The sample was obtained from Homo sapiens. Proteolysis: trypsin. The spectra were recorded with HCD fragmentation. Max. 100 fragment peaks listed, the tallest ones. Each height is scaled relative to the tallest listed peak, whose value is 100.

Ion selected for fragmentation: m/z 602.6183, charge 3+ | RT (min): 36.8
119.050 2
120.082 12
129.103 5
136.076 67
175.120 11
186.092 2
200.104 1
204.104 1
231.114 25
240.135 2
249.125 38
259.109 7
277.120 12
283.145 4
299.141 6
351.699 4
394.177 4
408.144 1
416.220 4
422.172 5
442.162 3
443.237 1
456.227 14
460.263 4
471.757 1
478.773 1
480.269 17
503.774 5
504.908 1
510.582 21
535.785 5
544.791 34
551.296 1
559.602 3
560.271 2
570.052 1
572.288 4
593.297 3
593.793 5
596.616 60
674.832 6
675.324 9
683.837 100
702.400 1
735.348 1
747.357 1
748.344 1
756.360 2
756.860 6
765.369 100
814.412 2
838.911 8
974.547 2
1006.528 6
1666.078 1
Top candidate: EFYYDEKEIERER (near certain)
Modified residues: none; Mass error: +3.5 ppm; Order not fixed by the main ion series: Y4-D5, I9-E10, R11-E12
Peak identities:
y1	175.12
y3	460.26
y5	702.40
y5^2	351.70
y6^2	416.22
y7^2	480.27
y8^2	544.79
y10^2	683.84
y10^3	456.23
y11^2	765.37
y11^3	510.58
y12^2	838.91
y12^3	559.60
b2	277.12
y3-NH3	443.24
y4-NH3	572.29
y6-NH3	814.41
y7-NH3^2	471.76
y8-H2O^2	535.79
y9-H2O^2	593.30
y9-NH3^2	593.79
y10-H2O^2	674.83
y10-NH3^2	675.32
y11-H2O^2	756.36
y11-NH3^2	756.86
b2-H2O	259.11
b3-H2O	422.17
a2	249.13
parent-H2O^3	596.62
int YDE	408.14
int YYD	442.16
imm(F)	120.08
imm(Y)	136.08